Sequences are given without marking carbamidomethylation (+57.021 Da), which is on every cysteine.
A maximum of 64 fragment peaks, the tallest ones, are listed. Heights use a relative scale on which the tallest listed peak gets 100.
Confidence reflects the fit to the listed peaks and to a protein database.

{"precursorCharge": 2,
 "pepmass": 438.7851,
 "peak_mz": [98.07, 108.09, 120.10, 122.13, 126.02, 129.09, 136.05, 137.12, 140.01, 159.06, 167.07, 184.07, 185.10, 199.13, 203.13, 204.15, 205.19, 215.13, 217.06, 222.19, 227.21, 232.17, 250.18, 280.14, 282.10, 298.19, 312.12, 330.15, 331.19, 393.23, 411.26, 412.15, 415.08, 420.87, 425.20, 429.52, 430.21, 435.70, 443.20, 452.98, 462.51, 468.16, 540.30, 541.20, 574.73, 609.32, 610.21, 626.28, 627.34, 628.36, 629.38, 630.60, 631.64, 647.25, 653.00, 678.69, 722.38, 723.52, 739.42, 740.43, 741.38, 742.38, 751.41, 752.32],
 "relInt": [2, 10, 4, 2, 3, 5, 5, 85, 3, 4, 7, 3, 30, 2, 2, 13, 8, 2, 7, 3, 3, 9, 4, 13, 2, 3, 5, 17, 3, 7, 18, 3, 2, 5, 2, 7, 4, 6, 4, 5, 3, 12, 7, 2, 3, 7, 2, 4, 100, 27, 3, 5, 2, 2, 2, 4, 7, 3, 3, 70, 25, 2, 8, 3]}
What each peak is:
627.34  y5
740.43  y6
185.10  y1
628.36  y5 13C
741.38  y6 13C
411.26  y3
280.14  y2-H2O
232.17  b2-H2O
167.07  y1-H2O
722.38  y6-H2O
609.32  y5-H2O
393.23  y3-H2O
540.30  y4
250.18  b2
723.52  y6-H2O 13C
222.19  a2
298.19  y2
412.15  y3 13C
541.20  y4 13C
610.21  y5-H2O 13C
Candidate: K(+8.01)LSELLR(+10.01)
Confidence in the match: 99%
Runners-up: -
Mods: a heavy SILAC label on K1 and a heavy SILAC label on R7 | Chemical formula: C26[13C]12H71N5[15N]6O11 | Mass error: -0.3 ppm | Bonds covered: 6 of 6 | Taxon: Homo sapiens | Precursor neutral mass: 875.556 Da

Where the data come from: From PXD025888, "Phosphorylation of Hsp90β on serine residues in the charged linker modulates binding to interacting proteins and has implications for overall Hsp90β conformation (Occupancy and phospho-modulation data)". Sample origin: Homo sapiens. Data acquired on Orbitrap Fusion. Fragment tolerance: 0.5 m/z.